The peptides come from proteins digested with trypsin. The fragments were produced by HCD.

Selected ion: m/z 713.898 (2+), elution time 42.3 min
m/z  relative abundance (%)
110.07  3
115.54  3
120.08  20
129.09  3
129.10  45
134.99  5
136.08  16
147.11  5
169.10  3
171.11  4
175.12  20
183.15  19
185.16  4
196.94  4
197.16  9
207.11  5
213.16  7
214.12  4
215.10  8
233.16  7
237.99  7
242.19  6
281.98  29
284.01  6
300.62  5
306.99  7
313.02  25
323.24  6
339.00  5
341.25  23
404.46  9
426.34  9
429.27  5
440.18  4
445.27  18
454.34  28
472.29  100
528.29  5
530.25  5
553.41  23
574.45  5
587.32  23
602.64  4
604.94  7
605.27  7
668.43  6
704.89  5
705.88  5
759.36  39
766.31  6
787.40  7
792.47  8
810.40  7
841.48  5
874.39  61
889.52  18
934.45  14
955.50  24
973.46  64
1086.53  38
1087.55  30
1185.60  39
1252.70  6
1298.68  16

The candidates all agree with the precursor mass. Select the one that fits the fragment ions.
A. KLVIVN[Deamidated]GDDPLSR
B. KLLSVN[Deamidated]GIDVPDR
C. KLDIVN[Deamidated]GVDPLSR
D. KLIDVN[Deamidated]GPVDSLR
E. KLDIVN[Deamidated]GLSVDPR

It's A: KLVIVN[Deamidated]GDDPLSR. Count of matched b and y ions: 16 for A, 5 for B, 8 for C, 5 for D and 5 for E.

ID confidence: firm
Ion assignments: y(1) (175.12), LV-CO internal (185.16), LV internal (213.16), VN[Deamidated] internal (215.10), b(2) (242.19), b(3)-H2O (323.24), b(3) (341.25), a(4) (426.34), b(4) (454.34), y(4) (472.29), b(5) (553.41), y(5) (587.32), b(6) (668.43), prec-H2O(2+) (704.89), y(7) (759.36), y(8) (874.39), b(9) (955.50), y(9) (973.46), y(10) (1086.53), y(11) (1185.60), b(12) (1252.70), y(12) (1298.68)